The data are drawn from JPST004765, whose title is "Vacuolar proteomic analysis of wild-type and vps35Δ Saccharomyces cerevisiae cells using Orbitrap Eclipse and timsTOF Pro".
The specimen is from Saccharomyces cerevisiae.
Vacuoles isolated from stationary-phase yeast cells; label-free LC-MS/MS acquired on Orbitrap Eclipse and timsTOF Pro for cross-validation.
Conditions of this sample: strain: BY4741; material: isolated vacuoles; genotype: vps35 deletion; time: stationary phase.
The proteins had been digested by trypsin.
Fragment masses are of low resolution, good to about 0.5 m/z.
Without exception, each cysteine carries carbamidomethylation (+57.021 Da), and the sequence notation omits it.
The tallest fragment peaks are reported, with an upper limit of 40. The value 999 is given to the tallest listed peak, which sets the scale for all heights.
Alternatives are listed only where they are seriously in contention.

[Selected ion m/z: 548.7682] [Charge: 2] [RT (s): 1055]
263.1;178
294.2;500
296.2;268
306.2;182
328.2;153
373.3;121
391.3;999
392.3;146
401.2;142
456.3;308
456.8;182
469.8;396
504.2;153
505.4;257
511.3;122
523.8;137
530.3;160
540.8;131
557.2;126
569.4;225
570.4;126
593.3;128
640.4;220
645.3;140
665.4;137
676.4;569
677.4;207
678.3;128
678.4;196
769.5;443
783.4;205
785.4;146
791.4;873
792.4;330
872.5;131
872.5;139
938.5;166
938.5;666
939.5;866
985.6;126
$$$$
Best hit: SAFDGDIPFK, 99%
Formula: C51H73N11O16; Precursor mass error: -1.7 ppm; Protein's organism: Saccharomyces cerevisiae; Residues the ladder does not order: G5-D6, F9-K10
Annotation: 294.2 = y2, 306.2 = b3, 373.3 = y3-H2O, 391.3 = y3, 392.3 = y3 M+1, 469.8 = y8 2+, 504.2 = y4, 505.4 = y9 2+, 593.3 = b6, 676.4 = y6, 677.4 = y6 M+1, 785.4 = b8-H2O, 791.4 = y7, 792.4 = y7 M+1, 938.5 = y8